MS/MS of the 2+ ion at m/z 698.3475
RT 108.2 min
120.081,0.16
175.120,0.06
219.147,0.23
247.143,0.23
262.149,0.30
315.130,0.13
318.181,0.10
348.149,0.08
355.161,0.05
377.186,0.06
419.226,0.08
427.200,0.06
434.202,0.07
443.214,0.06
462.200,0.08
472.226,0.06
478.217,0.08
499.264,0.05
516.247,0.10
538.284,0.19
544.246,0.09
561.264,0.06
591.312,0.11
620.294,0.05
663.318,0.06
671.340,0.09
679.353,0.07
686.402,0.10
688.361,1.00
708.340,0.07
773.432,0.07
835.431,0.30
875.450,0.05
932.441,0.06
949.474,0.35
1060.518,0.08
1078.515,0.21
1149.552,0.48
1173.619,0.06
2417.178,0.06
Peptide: VFAENFPITDSR
Confidence in the match: firm
Other candidates: none in contention
Elemental formula: C63H94N16O20
Calculated mass: 1394.6830 Da
Mass error: -1.8 ppm
Bonds covered: 9 of 11
Observed mass: 1394.680 Da
Explained peaks: 175.120 (y1), 262.149 (y2), 478.217 (y4), 591.312 (y5), 688.361 (y6), 835.431 (y7), 949.474 (y8), 1078.515 (y9), 1149.552 (y10), 247.143 (b2), 318.181 (b3), 561.264 (b5), 708.340 (b6), 671.340 (y6-NH3), 932.441 (y8-NH3), 1060.518 (y9-H2O), 544.246 (b5-NH3), 219.147 (a2), 315.130 (internal-AEN), 462.200 (internal-FAEN), 120.081 (immonium F)

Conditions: Proteins were subjected to digestion with trypsin. The mass spectrometer was TripleTOF 5600.